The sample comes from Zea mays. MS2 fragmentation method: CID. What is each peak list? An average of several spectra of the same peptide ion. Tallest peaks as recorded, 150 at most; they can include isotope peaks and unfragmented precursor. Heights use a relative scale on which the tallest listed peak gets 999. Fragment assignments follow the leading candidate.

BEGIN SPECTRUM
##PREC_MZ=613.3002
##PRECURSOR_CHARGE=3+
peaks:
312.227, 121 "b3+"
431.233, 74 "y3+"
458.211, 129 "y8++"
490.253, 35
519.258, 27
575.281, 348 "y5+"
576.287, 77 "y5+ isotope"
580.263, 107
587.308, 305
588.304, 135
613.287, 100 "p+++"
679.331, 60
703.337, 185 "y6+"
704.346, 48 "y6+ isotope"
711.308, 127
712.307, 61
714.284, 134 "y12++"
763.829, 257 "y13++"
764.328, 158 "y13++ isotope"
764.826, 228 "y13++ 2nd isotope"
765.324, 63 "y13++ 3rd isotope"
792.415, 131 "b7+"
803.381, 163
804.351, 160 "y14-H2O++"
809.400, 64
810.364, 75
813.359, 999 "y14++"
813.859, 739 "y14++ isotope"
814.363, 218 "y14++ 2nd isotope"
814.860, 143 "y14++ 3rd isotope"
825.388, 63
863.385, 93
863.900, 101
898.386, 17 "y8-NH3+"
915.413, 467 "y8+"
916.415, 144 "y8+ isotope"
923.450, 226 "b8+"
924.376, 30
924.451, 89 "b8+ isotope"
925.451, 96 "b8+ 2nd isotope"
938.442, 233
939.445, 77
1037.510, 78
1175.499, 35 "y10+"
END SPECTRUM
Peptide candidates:
#1 IVVVDHEMPN[+0.9840]QGSQQR [0.90]
#2 IVVVDHEMPNQ[+0.9840]GSQQR [0.05]
Chemical formula: C76H124N24O27S | Theoretical neutral mass: 1836.8788 Da | Bonds covered: 9 of 15 | Protein match: Phospholipase D alpha 1 (PLD1, Q43270) | Residues: 338-353 | Protein's organism: Zea mays | Order taken from the database: I1-V2, D5-H6, P9-N10, G12-S13, Q14-R16